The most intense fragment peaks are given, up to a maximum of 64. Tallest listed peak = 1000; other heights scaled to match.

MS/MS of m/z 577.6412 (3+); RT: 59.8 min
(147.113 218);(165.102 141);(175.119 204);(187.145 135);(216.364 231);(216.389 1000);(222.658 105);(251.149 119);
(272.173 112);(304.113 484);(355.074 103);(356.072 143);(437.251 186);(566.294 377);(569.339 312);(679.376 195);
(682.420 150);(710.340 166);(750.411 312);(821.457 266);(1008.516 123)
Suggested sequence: IHTETQLSAALEYVR (prob. 99%)
Modified residues: none
Error: +1.1 ppm
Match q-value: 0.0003
Protein's organism: Bos taurus
Measured neutral mass: 1729.902 Da
Order not fixed by the main ion series: I1-H2, T3-Q6, L7-S8, Y13-V14
Fragment assignments:
175.119	y1
437.251	y3
566.294	y4
679.376	y5
750.411	y6
821.457	y7
251.149	b2
710.340	b6

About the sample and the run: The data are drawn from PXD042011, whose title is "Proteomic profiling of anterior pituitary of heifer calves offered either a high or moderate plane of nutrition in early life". The sample material stems from Bos taurus. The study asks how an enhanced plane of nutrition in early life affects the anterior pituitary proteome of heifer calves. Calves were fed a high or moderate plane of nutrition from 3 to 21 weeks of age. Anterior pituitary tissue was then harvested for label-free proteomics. Sample details: material: anterior pituitary; time: 21 weeks of age. Proteolysis: trypsin. The mass spectrometer used was Q Exactive HF, with HCD as the fragmentation method.